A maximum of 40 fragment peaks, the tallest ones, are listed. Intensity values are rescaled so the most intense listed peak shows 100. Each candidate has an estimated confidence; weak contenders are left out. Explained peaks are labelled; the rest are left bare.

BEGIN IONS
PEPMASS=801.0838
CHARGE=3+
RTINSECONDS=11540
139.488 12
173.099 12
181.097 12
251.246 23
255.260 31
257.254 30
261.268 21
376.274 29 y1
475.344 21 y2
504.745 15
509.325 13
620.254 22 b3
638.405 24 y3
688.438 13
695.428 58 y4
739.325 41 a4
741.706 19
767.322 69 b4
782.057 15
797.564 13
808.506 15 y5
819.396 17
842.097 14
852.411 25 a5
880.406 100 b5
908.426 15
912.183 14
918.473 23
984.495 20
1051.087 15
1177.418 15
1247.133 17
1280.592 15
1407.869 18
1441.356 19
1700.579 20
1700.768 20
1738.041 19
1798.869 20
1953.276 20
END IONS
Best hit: (+229.16)-DDC(+57.02)FIPTIDASELGYVK(+229.16) (0.99)
Matched intensity: 43% | Backbone bonds with an ion: 8 of 16 | From protein: Nuclear protein localization protein 4 homolog (MGAL_10B001544, A0A8B6H989) | Stretches of unproven order: D1-C3, P6-E12

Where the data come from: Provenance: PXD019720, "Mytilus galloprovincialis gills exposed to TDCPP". Source species: Mytilus galloprovincialis. The sample: run type: fraction series; material: gills; mixed conditions: control, solvent control (acetone) and TDCPP 10 µg/L at 7 and 28 days; extract: high pH reversed-phase peptide fraction; fraction: fraction 4. Enzyme: trypsin. The spectra were recorded on LTQ Orbitrap Elite.